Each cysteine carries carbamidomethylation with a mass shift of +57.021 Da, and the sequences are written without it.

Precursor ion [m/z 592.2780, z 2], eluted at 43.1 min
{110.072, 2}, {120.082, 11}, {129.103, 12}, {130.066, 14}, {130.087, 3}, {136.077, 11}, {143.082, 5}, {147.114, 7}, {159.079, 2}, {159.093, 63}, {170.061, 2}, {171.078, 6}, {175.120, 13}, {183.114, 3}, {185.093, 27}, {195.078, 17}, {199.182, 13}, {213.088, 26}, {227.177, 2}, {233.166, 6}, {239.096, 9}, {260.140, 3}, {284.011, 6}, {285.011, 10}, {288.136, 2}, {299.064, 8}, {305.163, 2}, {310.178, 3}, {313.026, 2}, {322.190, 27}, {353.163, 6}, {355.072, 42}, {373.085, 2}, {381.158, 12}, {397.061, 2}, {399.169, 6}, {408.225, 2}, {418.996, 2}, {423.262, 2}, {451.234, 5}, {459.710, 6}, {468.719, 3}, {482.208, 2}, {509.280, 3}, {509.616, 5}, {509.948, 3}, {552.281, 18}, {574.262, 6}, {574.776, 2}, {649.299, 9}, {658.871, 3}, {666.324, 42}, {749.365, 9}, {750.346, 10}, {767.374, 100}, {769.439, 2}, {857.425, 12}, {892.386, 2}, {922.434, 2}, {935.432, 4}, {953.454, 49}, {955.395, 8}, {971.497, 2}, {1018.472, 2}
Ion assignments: 175.12 -> y1; 322.19 -> y2; 451.23 -> y3; 552.28 -> y4; 666.32 -> y5; 767.37 -> y6; 953.45 -> y7; 305.16 -> y2-NH3; 649.30 -> y5-NH3; 749.37 -> y6-H2O; 750.35 -> y6-NH3; 468.72 -> y7-NH3++; 213.09 -> b2-H2O; 399.17 -> b3-H2O; 260.14 -> internal-TW-CO; 288.14 -> internal-TW; 120.08 -> immonium F; 159.09 -> immonium W
Likeliest peptide: [+42.0106]-STWTNTEFR
Probability: 99%
Molecular formula: C52H74N14O18; Bonds covered: 7 of 8; Organism: Homo sapiens; Observed mass: 1182.541 Da

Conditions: Sample: Homo sapiens. Which fragmentation method? HCD.